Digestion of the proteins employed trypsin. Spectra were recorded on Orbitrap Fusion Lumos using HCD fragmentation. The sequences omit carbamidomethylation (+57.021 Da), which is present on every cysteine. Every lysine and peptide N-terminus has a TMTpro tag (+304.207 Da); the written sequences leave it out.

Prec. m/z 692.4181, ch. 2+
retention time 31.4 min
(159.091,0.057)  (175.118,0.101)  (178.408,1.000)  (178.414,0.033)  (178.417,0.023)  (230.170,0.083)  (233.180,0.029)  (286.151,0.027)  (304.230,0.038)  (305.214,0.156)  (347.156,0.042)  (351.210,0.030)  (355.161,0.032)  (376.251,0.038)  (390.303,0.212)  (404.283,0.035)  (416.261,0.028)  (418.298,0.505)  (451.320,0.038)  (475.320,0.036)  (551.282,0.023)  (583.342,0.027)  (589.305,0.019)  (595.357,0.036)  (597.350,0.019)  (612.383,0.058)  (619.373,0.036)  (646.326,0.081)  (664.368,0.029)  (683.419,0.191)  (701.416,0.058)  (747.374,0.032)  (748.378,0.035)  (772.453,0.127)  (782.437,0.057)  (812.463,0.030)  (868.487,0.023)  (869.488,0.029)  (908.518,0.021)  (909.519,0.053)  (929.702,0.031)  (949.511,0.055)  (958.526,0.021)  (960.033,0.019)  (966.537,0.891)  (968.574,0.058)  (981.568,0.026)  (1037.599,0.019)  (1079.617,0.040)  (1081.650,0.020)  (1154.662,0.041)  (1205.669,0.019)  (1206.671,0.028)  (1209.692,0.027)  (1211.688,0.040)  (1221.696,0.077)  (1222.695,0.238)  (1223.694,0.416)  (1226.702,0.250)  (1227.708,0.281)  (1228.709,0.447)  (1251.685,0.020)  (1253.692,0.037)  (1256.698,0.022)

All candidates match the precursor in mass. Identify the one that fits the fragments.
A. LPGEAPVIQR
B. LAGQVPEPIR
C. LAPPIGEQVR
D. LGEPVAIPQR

Best fit: A

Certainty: very high
Peaks accounted for: y1 (175.118); y2-17 (286.151); tag ion (305.214); int(PGEA) (355.161); a1 (390.303); y3 (416.261); b1 (418.298); int(PGEAPV) (551.282); y5-17 (595.357); y5 (612.383); y6 (683.419); b4 (701.416); b5 (772.453); y7 (812.463); y8 (869.488); y9-17 (949.511); y9 (966.537); b7 (968.574); b8 (1081.650)